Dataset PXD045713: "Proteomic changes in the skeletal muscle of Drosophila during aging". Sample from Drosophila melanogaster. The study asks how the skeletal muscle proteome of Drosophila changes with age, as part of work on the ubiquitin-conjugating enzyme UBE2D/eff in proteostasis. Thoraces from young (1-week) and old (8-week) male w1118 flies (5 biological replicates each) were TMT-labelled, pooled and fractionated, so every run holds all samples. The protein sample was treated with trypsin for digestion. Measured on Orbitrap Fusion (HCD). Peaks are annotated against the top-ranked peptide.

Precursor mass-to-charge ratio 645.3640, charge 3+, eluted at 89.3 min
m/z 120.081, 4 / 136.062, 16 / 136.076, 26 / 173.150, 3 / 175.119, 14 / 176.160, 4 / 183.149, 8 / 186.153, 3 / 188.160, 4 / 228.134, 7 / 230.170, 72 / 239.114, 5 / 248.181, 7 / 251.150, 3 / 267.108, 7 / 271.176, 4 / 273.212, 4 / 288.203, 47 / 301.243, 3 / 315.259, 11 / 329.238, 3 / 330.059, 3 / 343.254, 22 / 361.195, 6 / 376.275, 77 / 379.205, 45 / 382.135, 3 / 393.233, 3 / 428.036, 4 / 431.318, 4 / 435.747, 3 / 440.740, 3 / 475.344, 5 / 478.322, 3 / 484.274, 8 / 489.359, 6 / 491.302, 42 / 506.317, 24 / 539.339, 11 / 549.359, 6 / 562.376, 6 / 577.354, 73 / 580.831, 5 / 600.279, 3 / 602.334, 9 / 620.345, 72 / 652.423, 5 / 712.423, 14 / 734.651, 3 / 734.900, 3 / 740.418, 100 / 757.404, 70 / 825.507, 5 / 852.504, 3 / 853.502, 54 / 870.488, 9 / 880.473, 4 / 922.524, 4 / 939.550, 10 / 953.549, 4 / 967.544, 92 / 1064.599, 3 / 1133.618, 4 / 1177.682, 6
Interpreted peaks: y1 376.275 | y2 491.302 | y3 620.345 | y4 757.404 | y4^2+ 379.205 | y5 870.488 | y5^2+ 435.747 | y6^2+ 484.274 | b1 343.254 | b2 506.317 | b3 577.354 | b4 740.418 | b5 853.502 | b6 967.544 | b7 1064.599 | b8 1177.682 | y3-H2O 602.334 | a1 315.259 | a2 478.322 | a3 549.359 | a4 712.423 | a5 825.507 | a6 939.550 | int. LN 228.134 | int. HE-CO 239.114 | int. LH 251.150 | int. HE 267.108 | int. HED 382.135 | imm(Y) 136.076 | cleaved tag 230.170
Assignment: (tmt)-LYAYLNPLHEDK(tmt), probability 0.99
Molecular formula: C85[13C]8H142N18[15N]2O24
Theoretical neutral mass: 1933.0715 Da
Precursor error: -0.7 ppm
Cleavages seen: 11 of 11
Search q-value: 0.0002
Source protein: Protein deacetylase HDAC6 (HDAC6, M9PJN5)
Position in protein: 1069-1080
Organism: Drosophila melanogaster
Neutral mass: 1933.070 Da
Order not shown by the fragments: none